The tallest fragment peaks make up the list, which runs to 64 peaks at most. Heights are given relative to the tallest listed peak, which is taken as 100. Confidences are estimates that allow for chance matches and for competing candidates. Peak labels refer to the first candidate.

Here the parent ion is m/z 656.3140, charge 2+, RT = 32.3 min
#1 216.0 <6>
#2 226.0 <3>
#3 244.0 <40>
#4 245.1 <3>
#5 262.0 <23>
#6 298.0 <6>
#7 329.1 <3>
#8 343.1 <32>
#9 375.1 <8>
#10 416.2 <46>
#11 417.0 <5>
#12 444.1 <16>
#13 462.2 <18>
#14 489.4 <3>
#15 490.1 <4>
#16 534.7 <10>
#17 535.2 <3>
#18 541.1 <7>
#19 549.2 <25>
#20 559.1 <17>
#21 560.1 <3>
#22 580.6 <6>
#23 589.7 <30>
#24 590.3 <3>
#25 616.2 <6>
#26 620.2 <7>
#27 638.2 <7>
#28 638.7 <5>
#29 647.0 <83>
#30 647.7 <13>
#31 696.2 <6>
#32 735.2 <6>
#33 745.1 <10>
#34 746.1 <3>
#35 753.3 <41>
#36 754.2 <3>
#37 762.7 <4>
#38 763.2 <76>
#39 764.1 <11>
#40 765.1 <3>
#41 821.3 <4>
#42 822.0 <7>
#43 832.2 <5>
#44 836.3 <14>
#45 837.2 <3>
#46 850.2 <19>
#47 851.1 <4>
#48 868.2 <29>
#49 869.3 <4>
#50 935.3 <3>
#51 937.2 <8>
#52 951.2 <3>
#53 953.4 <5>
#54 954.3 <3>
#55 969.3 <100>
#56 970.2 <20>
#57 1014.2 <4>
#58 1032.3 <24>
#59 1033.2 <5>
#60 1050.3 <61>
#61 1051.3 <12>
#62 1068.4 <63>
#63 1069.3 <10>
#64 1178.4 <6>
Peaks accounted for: 216.0 -> a2, 226.0 -> b2-H2O, 244.0 -> b2, 262.0 -> y2, 343.1 -> b3, 375.1 -> y3, 416.2 -> a4, 444.1 -> b4, 462.2 -> y4, 534.7 -> y10++, 541.1 -> b5-H2O, 549.2 -> y5, 559.1 -> b5, 560.1 -> b5 13C, 589.7 -> b11++, 616.2 -> b6, 647.0 -> parent-H2O++, 696.2 -> y6, 745.1 -> b7-H2O, 746.1 -> b7-H2O 13C, 753.3 -> y7, 754.2 -> y7 13C, 763.2 -> b7, 764.1 -> b7 13C, 832.2 -> b8-H2O, 850.2 -> b8, 851.1 -> b8 13C, 868.2 -> y8, 869.3 -> y8 13C, 937.2 -> b9, 969.3 -> y9, 970.2 -> y9 13C, 1032.3 -> b10-H2O, 1033.2 -> b10-H2O 13C, 1050.3 -> b10, 1051.3 -> b10 13C, 1068.4 -> y10, 1069.3 -> y10 13C, 1178.4 -> b11
Peptide matches:
1. GWVTDGFSSLKD [very strong]
Modifications: none
Molecular formula: C59H86N14O20
Mass error: -0.6 ppm
Intensity explained: 88%
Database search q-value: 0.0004
Protein match: Apolipoprotein C-III (APOC3, P02656)
Residues: 61-72
Taxon: Homo sapiens
Measured neutral mass: 1310.613 Da
Peptide ends: one end was not made by the enzyme
Residues the ladder does not order: G1-W2

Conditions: The sample was obtained from Homo sapiens. Cleaved with trypsin. Instrument of acquisition: LTQ Orbitrap Velos. Expect fragment mass errors of up to 0.5 m/z.